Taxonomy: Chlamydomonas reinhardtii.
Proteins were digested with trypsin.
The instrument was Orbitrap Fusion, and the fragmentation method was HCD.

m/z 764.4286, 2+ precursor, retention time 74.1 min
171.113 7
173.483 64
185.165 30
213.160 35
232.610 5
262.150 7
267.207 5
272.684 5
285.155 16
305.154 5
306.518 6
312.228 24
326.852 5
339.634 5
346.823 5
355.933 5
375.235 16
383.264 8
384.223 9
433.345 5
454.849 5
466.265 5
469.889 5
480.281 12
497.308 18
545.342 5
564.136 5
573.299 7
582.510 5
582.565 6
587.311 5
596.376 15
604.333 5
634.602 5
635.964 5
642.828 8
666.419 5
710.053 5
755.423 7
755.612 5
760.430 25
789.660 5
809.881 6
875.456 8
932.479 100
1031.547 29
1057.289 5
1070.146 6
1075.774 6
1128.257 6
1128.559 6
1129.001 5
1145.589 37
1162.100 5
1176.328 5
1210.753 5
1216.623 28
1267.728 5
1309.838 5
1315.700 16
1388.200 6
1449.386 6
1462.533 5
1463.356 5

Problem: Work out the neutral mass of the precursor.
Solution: Evaluating 2 × (m/z − 1.00728) gives 1526.843 Da.

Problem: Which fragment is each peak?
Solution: 932.479 -> y9; 1145.589 -> y11; 213.160 -> b2; 185.165 -> a2; 1031.547 -> y10; 1216.623 -> y12; 760.430 -> y7; 312.228 -> b3; 497.308 -> b5; 285.155 -> int VAN; 375.235 -> y3; 1315.700 -> y13; 596.376 -> b6; 480.281 -> b5-NH3; 384.223 -> int VVAN; 875.456 -> y8; 383.264 -> b4; 573.299 -> y11²⁺; 755.423 -> parent-H2O²⁺; 171.113 -> int VA; 262.150 -> y2; 1128.559 -> y11-NH3; 545.342 -> y5

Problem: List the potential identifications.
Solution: LVVANVGDSQAVLSR - 0.99

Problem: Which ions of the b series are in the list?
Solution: b2, b3, b4, b5 and b6.

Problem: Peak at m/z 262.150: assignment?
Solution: The identity of the m/z 262.150 peak is y2: the last 2 residues (SR), charge 1+.

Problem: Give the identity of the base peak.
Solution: The peak at m/z 932.479 is assigned to y9, which represents the last 9 residues (GDSQAVLSR), charge 1+.

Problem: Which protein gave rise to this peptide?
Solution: protein-serine/threonine phosphatase (CHLRE_04g218150v5, A0A2K3DU16), residues 228 to 242.